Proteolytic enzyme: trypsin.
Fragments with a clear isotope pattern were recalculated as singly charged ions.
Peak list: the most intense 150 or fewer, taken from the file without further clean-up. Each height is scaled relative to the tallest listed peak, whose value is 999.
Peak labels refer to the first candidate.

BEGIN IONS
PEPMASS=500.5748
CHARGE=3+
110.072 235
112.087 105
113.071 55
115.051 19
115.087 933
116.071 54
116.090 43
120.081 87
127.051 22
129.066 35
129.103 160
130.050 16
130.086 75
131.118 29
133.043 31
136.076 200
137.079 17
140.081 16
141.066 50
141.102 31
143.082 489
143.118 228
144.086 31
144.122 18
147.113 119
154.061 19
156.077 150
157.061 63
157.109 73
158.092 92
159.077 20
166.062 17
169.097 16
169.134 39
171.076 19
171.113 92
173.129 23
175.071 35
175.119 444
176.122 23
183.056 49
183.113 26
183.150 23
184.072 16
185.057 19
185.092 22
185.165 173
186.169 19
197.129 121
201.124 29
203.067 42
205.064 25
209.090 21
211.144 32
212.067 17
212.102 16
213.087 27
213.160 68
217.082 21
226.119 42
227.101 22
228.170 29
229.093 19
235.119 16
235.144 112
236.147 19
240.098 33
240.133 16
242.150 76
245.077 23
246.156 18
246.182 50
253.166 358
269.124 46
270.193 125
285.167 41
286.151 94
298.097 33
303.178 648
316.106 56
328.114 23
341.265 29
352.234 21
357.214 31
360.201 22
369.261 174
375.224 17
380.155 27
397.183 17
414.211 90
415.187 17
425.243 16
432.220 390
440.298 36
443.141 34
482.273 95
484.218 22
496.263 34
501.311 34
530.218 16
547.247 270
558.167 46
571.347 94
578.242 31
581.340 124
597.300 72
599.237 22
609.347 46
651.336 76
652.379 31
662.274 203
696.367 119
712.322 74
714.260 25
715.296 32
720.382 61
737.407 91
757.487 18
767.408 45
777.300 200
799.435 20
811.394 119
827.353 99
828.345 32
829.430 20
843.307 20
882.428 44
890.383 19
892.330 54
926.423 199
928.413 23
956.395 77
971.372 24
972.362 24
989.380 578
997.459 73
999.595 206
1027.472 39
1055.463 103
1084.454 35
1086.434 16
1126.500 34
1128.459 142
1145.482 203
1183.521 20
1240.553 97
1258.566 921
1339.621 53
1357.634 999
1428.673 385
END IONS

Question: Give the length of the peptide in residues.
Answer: Peptide length = 13 residues.

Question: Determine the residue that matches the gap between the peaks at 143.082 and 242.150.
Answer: The spacing comes out at 99.068. That corresponds to valine (V), residue mass 99.068.

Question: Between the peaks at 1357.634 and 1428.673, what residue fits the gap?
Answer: For a gap of 71.039, the match is alanine (A), with residue mass 71.037.

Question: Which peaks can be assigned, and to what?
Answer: y1+ at 175.119; y2+ at 303.178; y3+ at 432.220; y4+ at 547.247; y5+ at 662.274; y6+ at 777.300; y7+ at 892.330; y8+ at 989.380; y9+ at 1145.482; y10+ at 1258.566; y11+ at 1357.634; y12+ at 1428.673; b2+ at 143.082; b3+ at 242.150; y1-H2O+ at 157.109; y1-NH3+ at 158.092; y2-H2O+ at 285.167; y2-NH3+ at 286.151; y3-H2O+ at 414.211; y4-NH3+ at 530.218; y8-H2O+ at 971.372; y8-NH3+ at 972.362; y9-NH3+ at 1128.459; y10-H2O+ at 1240.553; y11-H2O+ at 1339.621; a2+ at 115.087; int AV-CO at 143.118; int AV at 171.113; int PD-CO at 185.092; int VL-CO at 185.165; int PD at 213.087; int VL at 213.160; int DE-CO at 217.082; int DE at 245.077; int LR at 270.193; int PDD at 328.114; int VLR at 369.261; int AVLR at 440.298; int PDDD at 443.141; int LRPD at 482.273; int RPDD at 484.218; int PDDDD at 558.167; imm R-NH3 at 112.087; a2+ isotope at 116.090; b2+ isotope at 144.086; int AV-CO isotope at 144.122; y1+ isotope at 176.122; int VL-CO isotope at 186.169

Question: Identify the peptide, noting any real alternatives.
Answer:
  AAVLRPDDDDEQR (prob. 0.99)

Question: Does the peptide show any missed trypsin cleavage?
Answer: None.

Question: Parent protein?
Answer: Origin recognition complex subunit 3 (LOC118261996, A0A9R0CTN0, Spodoptera frugiperda), residues 670 to 682 (not unique: other genes encoding it, 1).

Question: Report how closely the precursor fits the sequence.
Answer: Using the theoretical m/z of 500.5743, one obtains an error of +0.9 ppm.

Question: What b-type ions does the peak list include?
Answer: b2 and b3.